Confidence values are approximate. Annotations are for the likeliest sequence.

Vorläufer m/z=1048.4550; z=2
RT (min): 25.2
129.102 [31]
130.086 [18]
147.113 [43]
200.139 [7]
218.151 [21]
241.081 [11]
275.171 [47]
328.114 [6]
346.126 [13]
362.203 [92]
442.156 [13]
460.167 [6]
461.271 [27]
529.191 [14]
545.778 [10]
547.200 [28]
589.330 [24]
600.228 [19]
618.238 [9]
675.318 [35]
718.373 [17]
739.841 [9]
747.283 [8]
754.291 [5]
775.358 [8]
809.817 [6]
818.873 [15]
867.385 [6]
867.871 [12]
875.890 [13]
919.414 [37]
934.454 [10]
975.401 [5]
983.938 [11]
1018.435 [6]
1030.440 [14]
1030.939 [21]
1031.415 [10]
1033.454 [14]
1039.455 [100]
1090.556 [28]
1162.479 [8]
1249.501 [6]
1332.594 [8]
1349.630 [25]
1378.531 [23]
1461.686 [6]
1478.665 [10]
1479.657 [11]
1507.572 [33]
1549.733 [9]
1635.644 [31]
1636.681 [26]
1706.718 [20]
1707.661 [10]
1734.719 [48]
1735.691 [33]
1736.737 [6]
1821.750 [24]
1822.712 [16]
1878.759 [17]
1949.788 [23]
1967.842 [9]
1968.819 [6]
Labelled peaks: 147.113 -> y1 +K; 218.151 -> y2 +A; 275.171 -> y3 +G; 362.203 -> y4 +S; 461.271 -> y5 +V; 589.330 -> y6 +Q; 718.373 -> y7 +E; 934.454 -> y9 +SE; 1090.556 -> y10 +R; 545.778 -> y10 2+; 1349.630 -> y13 +GSD; 675.318 -> y13 2+; 1478.665 -> y14 +E; 739.841 -> y14 2+; 775.358 -> y15 2+ +A; 818.873 -> y16 2+ +S; 875.890 -> y17 2+ +N; 919.414 -> y18 2+ +S; 983.938 -> y19 2+ +E; 346.126 -> b3 +[+42.0106]-SES; 460.167 -> b4 +N; 547.200 -> b5 +S; 618.238 -> b6 +A; 747.283 -> b7 +E; 1249.501 -> b12; 1378.531 -> b13 +E; 1507.572 -> b14 +E; 754.291 -> b14 2+; 1635.644 -> b15 +Q; 1734.719 -> b16 +V; 1821.750 -> b17 +S; 1878.759 -> b18 +G; 1949.788 -> b19 +A; 975.401 -> b19 2+; 129.102 -> y1-H2O; 130.086 -> y1-NH3; 200.139 -> y2-H2O; 1332.594 -> y13-NH3; 867.385 -> y17-NH3 2+; 241.081 -> b2-H2O; 328.114 -> b3-H2O; 442.156 -> b4-H2O; 529.191 -> b5-H2O; 600.228 -> b6-H2O; 809.817 -> b15-NH3 2+; 1706.718 -> a16; 1039.455 -> p-H2O 2+; 1479.657 -> y14 isotope
Proposed sequence: [+42.0106]-SESNSAEGSDRSEEQVSGAK [0.99]
Molecular formula: C80H130N26O40; Theoretical neutral mass: 2094.8938 Da; Precursor error: +0.8 ppm; Matched intensity: 83%; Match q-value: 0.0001; Measured neutral mass: 2094.895 Da; Residues the ladder does not order: G8-D10

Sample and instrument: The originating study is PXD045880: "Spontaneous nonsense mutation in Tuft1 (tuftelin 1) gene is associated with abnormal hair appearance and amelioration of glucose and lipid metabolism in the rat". The biological material was derived from Rattus norvegicus. The sample: strain: BXH6 recombinant inbred; material: liver; genotype: wild type. Proteolysis: trypsin. Mass spectrometer Orbitrap Exploris 480, fragmentation HCD.